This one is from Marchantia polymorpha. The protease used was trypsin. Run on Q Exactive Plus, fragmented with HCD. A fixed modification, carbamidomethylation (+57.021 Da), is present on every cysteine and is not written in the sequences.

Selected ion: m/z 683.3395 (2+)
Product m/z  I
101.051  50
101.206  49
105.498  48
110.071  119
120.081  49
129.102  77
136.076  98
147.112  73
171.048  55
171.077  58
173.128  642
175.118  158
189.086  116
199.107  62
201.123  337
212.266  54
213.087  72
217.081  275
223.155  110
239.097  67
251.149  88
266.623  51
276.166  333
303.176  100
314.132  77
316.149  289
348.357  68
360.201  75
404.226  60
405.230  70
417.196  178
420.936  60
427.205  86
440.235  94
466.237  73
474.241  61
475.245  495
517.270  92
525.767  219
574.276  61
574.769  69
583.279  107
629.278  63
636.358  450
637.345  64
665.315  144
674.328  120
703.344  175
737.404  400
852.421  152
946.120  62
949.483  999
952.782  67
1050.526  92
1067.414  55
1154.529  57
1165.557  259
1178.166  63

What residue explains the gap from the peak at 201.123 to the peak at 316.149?
The residue mass of aspartate (D) is 115.027, which matches the gap of 115.026.

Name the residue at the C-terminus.
R, arginine.

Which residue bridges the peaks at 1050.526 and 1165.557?
The gap comes to 115.031. The residue that fits is aspartate (D), residue mass 115.027.

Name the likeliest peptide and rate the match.
- SLDTPDTPVHQR (confidence 99%)

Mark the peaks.
110.071	imm(H)
173.128	a2
175.118	y1
189.086	internal DT-CO
199.107	internal TP
201.123	b2
213.087	internal PD
217.081	internal DT
303.176	y2
314.132	internal DTP
316.149	b3
360.201	y6-H2O^2
417.196	b4
440.235	y3
466.237	y8-H2O^2
475.245	y8^2
525.767	y9^2
574.276	y10-H2O^2
574.769	y10-NH3^2
583.279	y10^2
629.278	b6
636.358	y5
674.328	prec-H2O^2
737.404	y6
852.421	y7
949.483	y8
1050.526	y9
1165.557	y10